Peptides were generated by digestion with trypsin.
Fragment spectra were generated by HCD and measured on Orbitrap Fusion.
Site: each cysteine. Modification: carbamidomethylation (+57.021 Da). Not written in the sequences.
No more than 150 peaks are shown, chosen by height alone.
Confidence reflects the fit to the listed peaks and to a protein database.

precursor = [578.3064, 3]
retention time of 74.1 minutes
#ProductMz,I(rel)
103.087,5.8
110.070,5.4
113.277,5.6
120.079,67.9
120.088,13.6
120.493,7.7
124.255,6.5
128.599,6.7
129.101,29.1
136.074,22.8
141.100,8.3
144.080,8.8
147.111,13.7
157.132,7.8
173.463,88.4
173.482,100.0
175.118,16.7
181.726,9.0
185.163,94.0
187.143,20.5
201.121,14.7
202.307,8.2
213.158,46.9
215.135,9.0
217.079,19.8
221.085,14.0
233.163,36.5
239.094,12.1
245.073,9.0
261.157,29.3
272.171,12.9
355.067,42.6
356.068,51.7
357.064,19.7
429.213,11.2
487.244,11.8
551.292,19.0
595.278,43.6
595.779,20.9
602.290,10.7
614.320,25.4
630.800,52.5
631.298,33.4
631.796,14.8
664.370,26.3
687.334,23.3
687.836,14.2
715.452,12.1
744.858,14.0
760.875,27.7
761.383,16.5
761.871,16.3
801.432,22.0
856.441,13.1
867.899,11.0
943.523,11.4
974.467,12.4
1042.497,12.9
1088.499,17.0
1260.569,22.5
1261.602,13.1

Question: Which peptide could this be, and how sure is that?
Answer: LVFLATDGDHLQFTR
Estimated probability: 0.99
Lower-ranked matches: n/a

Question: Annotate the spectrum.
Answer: 110.070 [imm(H)], 120.079 [imm(F)], 175.118 [y(1)], 185.163 [a(2)], 213.158 [b(2)], 487.244 [y(8)^2], 551.292 [y(4)], 595.278 [y(10)^2], 595.779 [y(10)^2 13C], 630.800 [y(11)^2], 631.298 [y(11)^2 13C], 631.796 [y(11)^2 13C2], 664.370 [y(5)], 687.334 [y(12)^2], 687.836 [y(12)^2 13C], 760.875 [y(13)^2], 761.383 [y(13)^2 13C], 801.432 [y(6)], 1088.499 [y(9)], 1260.569 [y(11)]

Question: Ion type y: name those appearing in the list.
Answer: y1, y4, y5, y6, y8, y9, y10, y11, y12 and y13.

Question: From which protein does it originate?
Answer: Palmitoyl-protein thioesterase 1 (H4Q32_006206, A0ABQ8LQG0), residues 277 to 291.

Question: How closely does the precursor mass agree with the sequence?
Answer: The m/z should be 578.3054 in theory, so the error is +1.7 ppm.

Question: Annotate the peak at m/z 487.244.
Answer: At m/z 487.244: y(8)^2, corresponding to the last 8 residues (GDHLQFTR), charge 2+.